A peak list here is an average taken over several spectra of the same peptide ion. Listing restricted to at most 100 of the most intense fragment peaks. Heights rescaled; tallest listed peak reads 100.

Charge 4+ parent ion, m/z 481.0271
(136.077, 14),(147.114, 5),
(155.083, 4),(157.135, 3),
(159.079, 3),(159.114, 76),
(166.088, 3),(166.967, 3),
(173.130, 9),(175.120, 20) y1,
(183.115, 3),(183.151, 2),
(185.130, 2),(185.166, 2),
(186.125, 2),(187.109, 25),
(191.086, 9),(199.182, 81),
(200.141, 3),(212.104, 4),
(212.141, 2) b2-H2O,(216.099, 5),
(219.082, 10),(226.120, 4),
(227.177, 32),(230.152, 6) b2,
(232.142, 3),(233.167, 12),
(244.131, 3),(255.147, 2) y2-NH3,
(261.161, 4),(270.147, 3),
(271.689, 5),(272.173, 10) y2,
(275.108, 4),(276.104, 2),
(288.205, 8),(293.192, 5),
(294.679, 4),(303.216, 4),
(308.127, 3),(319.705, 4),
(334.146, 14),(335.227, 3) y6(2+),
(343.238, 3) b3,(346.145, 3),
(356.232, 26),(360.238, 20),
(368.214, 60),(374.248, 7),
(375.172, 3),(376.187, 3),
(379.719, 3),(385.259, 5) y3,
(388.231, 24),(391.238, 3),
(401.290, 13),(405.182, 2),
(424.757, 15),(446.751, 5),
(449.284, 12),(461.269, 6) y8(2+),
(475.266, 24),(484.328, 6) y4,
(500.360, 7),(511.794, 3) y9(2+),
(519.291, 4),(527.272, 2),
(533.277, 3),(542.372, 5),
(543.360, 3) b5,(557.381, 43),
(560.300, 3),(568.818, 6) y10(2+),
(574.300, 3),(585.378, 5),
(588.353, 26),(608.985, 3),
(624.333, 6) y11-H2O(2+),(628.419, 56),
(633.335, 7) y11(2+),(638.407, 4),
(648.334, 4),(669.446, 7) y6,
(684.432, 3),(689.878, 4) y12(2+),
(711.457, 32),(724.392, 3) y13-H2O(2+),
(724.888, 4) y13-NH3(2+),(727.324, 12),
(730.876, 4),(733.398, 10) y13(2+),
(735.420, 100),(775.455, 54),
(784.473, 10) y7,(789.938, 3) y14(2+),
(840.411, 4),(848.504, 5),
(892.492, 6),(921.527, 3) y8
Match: TKLLSLENTHN(+0.98)GKVLPR, 90%
PTMs: deamidation on N11 | Elemental formula: C84H145N25O26 | Share of listed intensity explained: 12% | From protein: Low specificity L-threonine aldolase (ltaE, P75823) | Taxon: Escherichia coli

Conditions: This sample is of Escherichia coli origin. Fragmentation | HCD.